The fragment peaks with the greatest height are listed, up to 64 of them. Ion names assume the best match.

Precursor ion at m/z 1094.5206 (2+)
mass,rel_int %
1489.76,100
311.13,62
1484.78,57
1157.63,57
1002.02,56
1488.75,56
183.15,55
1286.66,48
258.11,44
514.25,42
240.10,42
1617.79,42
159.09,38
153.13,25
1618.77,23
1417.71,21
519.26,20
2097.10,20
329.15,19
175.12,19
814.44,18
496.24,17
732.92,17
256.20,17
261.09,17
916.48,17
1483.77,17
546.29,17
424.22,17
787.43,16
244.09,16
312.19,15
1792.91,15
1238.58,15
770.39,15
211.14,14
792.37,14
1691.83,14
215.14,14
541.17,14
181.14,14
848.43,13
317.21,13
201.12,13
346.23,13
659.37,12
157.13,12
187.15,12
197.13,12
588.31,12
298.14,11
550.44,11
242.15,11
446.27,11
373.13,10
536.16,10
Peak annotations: 175.12 [y1 +R]; 546.29 [y4 +ELE]; 659.37 [y5 +L]; 787.43 [y6 +Q]; 916.48 [y7 +E]; 1157.63 [y9 +QL]; 1286.66 [y10 +E]; 1417.71 [y11 +M]; 1488.75 [y12 +A]; 1617.79 [y13 +E]; 258.11 [b2 +EQ]; 329.15 [b3 +A]; 240.10 [b2-H2O]; 311.13 [b3-H2O]; 424.22 [b4-H2O]
Candidates, best first:
1. EQALQ[Deamidated]EAMEQLEQLELER, probability 60%
2. EQALQEAMEQLEQLELER selected as M+1, probability 40%
Deamidation and a 13C precursor both add about 1 Da.
Measured neutral mass: 2187.027 Da

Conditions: Taxon: Homo sapiens. Sample details: strain: HCA2-hTert; material: primary fibroblasts; genotype: ATG7 knockout; treatment: heavy SILAC labeling (13C6 Arg, 13C6 Lys); time: 4 days of labeling; medium: SILAC MEM with 15% dialyzed FBS; setting: confluent quiescent culture. The digesting enzyme was trypsin. Note that fragmentation was by HCD.